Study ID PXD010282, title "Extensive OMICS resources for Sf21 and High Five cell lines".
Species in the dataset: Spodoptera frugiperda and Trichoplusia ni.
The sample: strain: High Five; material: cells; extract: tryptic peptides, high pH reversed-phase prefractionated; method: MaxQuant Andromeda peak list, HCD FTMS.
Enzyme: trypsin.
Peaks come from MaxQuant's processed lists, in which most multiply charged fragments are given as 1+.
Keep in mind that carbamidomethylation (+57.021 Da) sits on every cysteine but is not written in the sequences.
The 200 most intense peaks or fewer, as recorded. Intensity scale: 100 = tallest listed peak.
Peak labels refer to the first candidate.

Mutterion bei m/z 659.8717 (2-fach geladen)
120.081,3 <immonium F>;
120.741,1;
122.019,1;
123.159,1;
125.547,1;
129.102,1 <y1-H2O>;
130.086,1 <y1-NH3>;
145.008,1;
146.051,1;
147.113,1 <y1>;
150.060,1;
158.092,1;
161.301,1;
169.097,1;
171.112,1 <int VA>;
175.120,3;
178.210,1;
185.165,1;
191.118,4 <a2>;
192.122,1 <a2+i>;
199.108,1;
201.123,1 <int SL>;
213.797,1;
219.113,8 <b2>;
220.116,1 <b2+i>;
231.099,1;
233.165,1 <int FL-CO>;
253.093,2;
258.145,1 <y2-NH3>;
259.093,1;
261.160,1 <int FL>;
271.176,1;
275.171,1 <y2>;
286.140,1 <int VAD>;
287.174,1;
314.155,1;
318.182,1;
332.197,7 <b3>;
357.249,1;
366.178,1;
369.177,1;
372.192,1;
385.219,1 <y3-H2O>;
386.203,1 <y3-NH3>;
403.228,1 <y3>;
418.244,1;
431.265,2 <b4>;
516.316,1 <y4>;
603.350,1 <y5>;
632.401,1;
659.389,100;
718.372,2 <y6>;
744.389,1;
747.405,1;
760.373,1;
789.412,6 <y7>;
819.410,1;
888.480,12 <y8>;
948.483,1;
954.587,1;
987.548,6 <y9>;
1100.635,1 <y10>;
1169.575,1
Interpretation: AFLVVADSLQQK, confident, 99%
Elemental formula: C60H99N15O18
Matched intensity: 34%
Cleavages seen: 10 of 11
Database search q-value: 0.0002
Neutral mass: 1317.729 Da